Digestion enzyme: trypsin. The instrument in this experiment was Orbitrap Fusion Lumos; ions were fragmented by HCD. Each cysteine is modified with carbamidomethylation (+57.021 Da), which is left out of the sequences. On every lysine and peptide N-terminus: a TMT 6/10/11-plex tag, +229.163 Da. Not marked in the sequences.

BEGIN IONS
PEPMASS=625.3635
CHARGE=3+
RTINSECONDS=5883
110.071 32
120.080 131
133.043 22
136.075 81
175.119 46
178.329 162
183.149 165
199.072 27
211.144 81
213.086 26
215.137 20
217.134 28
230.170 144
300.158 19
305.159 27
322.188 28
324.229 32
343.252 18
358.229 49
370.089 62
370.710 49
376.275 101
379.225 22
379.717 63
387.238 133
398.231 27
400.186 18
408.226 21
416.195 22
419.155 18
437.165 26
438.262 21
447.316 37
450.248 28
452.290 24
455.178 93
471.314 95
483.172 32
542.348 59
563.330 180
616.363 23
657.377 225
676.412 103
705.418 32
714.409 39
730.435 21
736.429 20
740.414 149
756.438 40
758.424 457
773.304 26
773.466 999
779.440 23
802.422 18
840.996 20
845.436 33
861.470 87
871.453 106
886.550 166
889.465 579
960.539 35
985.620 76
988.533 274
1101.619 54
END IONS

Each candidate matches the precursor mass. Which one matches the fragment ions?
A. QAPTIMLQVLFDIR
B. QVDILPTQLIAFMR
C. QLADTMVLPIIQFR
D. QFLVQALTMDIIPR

Option C. b and y ion matches: 2 for A, 2 for B, 17 for C and 2 for D.

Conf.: secure
Peak assignments: 120.080 Imm-F, 175.119 y1, 183.149 LP-CO internal, 211.144 LP internal, 230.170 whole tag, 300.158 LAD internal, 305.159 y2-NH3, 322.188 y2, 324.229 LPI internal, 358.229 b1, 387.238 y6++, 450.248 y3, 452.290 PIIQ internal, 471.314 b2, 542.348 b3, 563.330 y4, 657.377 b4, 676.412 y5, 730.435 a5, 740.414 b5-H2O, 756.438 y6-NH3, 758.424 b5, 773.466 y6, 861.470 a6, 871.453 b6-H2O, 886.550 y7, 889.465 b6, 960.539 a7, 985.620 y8, 988.533 b7, 1101.619 b8